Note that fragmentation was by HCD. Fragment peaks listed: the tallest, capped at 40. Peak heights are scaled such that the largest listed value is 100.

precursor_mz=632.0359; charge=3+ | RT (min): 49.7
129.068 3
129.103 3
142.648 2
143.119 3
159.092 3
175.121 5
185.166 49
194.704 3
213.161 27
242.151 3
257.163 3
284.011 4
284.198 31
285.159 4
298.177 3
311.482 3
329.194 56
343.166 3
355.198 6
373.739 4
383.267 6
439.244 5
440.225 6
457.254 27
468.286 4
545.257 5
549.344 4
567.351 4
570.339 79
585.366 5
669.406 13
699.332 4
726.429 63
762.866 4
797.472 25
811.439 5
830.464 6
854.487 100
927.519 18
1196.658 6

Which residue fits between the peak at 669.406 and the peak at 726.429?
A residue mass of 57.021, that of glycine (G), matches the observed gap of 57.023.

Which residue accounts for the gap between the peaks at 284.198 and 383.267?
Observed 99.069, residue mass 99.068, matched to valine (V).

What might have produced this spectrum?
VIAVTTIDNIGAGVIQPGR [secure]

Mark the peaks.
{"175.121": "y1", "329.194": "y3", "457.254": "y4", "570.339": "y5", "669.406": "y6", "726.429": "y7", "797.472": "y8", "854.487": "y9", "1196.658": "y12", "213.161": "b2", "284.198": "b3", "383.267": "b4", "585.366": "b6", "927.519": "b9", "439.244": "y4-H2O", "440.225": "y4-NH3", "567.351": "b6-H2O", "185.166": "a2", "129.068": "GA internal", "242.151": "IQ internal", "285.159": "NIG internal", "343.166": "IDN internal"}